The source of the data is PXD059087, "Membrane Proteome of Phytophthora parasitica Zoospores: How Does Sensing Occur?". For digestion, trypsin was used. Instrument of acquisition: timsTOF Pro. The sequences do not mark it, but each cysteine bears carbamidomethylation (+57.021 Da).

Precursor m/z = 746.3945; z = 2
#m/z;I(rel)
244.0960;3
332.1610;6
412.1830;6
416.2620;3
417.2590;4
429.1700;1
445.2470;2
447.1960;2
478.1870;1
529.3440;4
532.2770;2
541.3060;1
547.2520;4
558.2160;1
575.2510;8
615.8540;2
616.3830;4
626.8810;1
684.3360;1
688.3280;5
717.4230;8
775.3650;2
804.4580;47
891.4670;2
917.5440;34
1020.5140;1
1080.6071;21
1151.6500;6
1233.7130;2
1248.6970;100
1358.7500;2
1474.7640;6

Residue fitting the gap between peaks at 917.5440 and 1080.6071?
A residue mass of 163.0633, that of tyrosine (Y), matches the observed gap of 163.0631.

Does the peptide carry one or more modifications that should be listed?
None.

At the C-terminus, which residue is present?
That is arginine (R).

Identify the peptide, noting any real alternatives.
DQPAYISTSLQIR, 99%

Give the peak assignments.
244.0960 b2 | 332.1610 int(PAY) | 412.1830 b4 | 416.2620 y3 | 445.2470 int(PAYI) | 529.3440 y4 | 532.2770 int(PAYIS) | 547.2520 a5 | 558.2160 b5-NH3 | 575.2510 b5 | 615.8540 y11-H2O²⁺ | 616.3830 y5 | 688.3280 b6 | 717.4230 y6 | 775.3650 b7 | 804.4580 y7 | 917.5440 y8 | 1080.6071 y9 | 1151.6500 y10 | 1248.6970 y11 | 1358.7500 y12-H2O

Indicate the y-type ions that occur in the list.
y3, y4, y5, y6, y7, y8, y9, y10 and y11.

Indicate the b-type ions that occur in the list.
b2, b4, b5, b6 and b7.

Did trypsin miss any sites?
Missed cleavages: none.